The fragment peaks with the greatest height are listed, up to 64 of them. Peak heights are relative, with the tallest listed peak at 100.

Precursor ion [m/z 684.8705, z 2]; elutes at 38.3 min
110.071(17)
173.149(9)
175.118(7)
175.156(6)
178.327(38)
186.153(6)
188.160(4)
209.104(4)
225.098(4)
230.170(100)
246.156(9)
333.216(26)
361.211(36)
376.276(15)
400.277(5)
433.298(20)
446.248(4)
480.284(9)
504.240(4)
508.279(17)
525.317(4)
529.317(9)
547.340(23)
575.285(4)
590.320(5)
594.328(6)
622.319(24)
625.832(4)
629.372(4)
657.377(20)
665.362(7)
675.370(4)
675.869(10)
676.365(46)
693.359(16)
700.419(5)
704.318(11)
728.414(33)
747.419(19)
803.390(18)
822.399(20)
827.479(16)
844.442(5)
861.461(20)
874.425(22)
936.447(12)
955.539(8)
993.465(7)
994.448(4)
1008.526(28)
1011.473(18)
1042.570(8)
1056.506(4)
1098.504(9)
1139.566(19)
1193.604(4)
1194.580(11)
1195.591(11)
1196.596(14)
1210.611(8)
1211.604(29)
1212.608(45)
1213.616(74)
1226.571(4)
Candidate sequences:
  (+229.16)-MFNAENGK(+229.16)	almost certain
Modified residues: a TMT 6/10/11-plex tag on the N-terminus and a TMT 6/10/11-plex tag on K8; Calculated monoisotopic mass: 1367.7273 Da; Precursor error: -0.6 ppm; Intensity explained: 46%; Bonds covered: 7 of 7; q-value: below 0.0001; Neutral mass: 1367.726 Da; Order taken from the database: none
Fragment ions:
230.170  whole tag
333.216  a1
361.211  b1
376.276  y1
433.298  y2
480.284  a2
508.279  b2
547.340  y3
594.328  a3
622.319  b3
665.362  a4
675.869  parent-H2O 2+
676.365  parent-NH3 2+
693.359  b4
747.419  y5
822.399  b5
844.442  y6-NH3
861.461  y6
936.447  b6
993.465  b7
1008.526  y7
Probably mixed in: (+229.16)-GIEQAVQSHAVAEEEAR, 3+, precursor 685.02. Ions: y1 175.118, y2 246.156, b2 400.277, y4 504.240, b3 529.317, b4 657.377, y6 704.318, b5 728.414, y7 803.390, b6 827.479, y8 874.425, b7 955.539, b8 1042.570, y11 1226.571

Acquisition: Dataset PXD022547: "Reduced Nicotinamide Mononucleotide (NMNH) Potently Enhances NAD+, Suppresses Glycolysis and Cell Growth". Species: Homo sapiens. Sample conditions: material: cultured cells. The digest was prepared with trypsin. Instrument: Orbitrap Fusion Lumos (fragmentation by HCD).